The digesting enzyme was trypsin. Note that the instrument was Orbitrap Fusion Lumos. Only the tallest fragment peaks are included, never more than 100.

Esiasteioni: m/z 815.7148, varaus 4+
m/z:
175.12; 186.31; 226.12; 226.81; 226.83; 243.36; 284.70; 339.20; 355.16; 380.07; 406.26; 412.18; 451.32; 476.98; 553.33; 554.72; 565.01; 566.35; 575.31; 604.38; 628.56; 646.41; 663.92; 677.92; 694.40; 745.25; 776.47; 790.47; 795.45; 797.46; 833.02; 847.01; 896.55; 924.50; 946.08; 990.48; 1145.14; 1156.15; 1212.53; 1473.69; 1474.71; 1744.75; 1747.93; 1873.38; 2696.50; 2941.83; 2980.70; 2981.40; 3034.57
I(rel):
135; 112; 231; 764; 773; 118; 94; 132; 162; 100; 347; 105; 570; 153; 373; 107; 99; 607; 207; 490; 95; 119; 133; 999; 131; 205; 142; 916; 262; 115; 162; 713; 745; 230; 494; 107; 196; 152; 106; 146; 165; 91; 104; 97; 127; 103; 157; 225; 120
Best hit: [+304.2071]-ELVEK[+304.2071]FPQIVVYGPQETQDK[+304.2071], high
Chemical formula: C131[13C]21H242N28[15N]6O43 | Calculated monoisotopic mass: 3258.8322 Da | Backbone bonds with an ion: 13 of 19 | Observed mass: 3258.830 Da | Order not shown by the fragments: E1-V3, E4-K5, P7-Q8, Y12-G13, P14-Q15
Peak annotations:
677.92: b6^2
790.47: b8^2
896.55: b10^2
847.01: b9^2
566.35: y2
451.32: y1
946.08: b11^2
604.38: b5^2
406.26: a1
795.45: y4
226.12: internal PQ
924.50: y5
575.31: y7^2
355.16: internal PQE
339.20: internal PQI
694.40: y3
2696.50: y18-NH3
646.41: b3
412.18: internal GPQE